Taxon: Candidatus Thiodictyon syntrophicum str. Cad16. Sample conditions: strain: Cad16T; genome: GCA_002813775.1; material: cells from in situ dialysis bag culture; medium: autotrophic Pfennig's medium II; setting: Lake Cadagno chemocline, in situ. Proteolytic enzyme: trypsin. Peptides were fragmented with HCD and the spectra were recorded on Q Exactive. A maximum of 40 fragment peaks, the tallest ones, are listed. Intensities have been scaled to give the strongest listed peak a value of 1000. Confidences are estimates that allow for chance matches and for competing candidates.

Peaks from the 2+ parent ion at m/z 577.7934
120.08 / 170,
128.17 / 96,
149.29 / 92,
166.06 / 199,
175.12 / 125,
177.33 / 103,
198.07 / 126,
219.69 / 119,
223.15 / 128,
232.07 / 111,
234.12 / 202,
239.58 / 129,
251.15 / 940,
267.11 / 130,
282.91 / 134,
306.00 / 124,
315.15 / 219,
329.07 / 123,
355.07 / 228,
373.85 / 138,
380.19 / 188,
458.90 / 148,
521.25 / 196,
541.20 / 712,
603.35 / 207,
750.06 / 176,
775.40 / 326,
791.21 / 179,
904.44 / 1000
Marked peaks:
y1	175.12
a2	223.15
b2	251.15
internal HE	267.11
b3	380.19
y9^2+	521.25
y5	603.35
y7	775.40
y8	904.44
Call: LHEGDLVTDR, 0.99
Modifications: none
Formula: C48H79N15O18
Theoretical neutral mass: 1153.5728 Da
Bonds covered: 5 of 9
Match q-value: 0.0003
Measured neutral mass: 1153.572 Da
Residues whose order the peaks leave open: G4-D5, L6-D9